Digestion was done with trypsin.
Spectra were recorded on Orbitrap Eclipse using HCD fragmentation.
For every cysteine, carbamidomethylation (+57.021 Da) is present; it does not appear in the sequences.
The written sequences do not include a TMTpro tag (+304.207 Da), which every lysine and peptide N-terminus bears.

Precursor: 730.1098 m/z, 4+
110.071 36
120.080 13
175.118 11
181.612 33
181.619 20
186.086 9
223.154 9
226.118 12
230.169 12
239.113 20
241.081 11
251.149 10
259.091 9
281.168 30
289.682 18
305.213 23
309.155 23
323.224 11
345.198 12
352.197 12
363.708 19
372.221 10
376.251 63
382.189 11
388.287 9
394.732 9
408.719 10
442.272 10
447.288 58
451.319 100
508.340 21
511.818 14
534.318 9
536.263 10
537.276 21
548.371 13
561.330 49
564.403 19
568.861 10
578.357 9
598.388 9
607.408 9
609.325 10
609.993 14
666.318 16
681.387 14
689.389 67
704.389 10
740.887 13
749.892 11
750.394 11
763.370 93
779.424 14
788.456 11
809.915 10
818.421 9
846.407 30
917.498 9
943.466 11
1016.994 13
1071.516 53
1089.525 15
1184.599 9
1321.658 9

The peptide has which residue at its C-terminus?
R = arginine.

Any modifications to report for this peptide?
Yes. Mods: phosphorylation on T16.

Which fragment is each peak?
110.071 = immonium H | 120.080 = immonium F | 175.118 = y1 | 186.086 = int. AN | 223.154 = int. LH-CO | 226.118 = int. PQ | 239.113 = int. HT | 241.081 = int. EE-H2O | 251.149 = int. LH | 259.091 = int. EE | 305.213 = intact tag | 352.197 = int. TLH | 376.251 = b1 | 382.189 = y6²⁺ | 447.288 = b2 | 536.263 = y9-H3PO4²⁺ | 537.276 = y4 | 561.330 = b3 | 666.318 = y5 | 689.389 = b4 | 740.887 = b11-H2O²⁺ | 749.892 = b11²⁺ | 750.394 = b11²⁺ M+1 | 763.370 = y6 | 788.456 = b5 | 809.915 = b12-NH3²⁺ | 818.421 = b12²⁺ | 846.407 = y7-H3PO4 | 917.498 = b6 | 1071.516 = y9-H3PO4 | 1184.599 = y10-H3PO4 | 1321.658 = y11-H3PO4

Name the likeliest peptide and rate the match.
AANQVEETLHTHLPQT[Phospho]PETNFR (prob. 0.99)

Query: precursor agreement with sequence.
The calculated m/z is 730.1096, so the error is +0.3 ppm.